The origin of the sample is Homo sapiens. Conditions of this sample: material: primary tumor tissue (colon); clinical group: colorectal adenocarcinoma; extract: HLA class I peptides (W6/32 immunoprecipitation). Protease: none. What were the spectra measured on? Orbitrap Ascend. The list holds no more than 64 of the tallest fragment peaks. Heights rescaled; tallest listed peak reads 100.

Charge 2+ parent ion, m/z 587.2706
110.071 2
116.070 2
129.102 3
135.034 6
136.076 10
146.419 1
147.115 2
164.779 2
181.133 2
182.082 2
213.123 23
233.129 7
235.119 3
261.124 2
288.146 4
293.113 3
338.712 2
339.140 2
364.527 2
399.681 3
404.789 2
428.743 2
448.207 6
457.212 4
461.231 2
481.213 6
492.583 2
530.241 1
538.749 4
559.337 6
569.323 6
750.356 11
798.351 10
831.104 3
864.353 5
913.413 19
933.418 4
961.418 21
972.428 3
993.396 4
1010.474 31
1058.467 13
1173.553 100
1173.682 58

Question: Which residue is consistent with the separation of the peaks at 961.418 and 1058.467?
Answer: Delta = 97.049; match: proline (P) (residue mass 97.053).

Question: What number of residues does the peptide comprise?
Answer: Residues: 9.

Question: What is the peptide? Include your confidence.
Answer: {"YPYHRDEPP": "99%"}

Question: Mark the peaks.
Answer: 110.071: immonium H | 116.070: y1 | 136.076: immonium Y | 213.123: y2 | 233.129: a2 | 261.124: b2 | 448.207: y7-H2O²⁺ | 457.212: y7²⁺ | 481.213: b7²⁺ | 750.356: y6 | 798.351: internal PYHRDE | 913.413: y7 | 933.418: a7 | 961.418: b7 | 1010.474: y8 | 1058.467: b8

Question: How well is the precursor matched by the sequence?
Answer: Calculated m/z 587.2698 implies an error of +1.3 ppm.

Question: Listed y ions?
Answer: y1, y2, y6, y7 and y8.

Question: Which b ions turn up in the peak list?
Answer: b2, b7 and b8.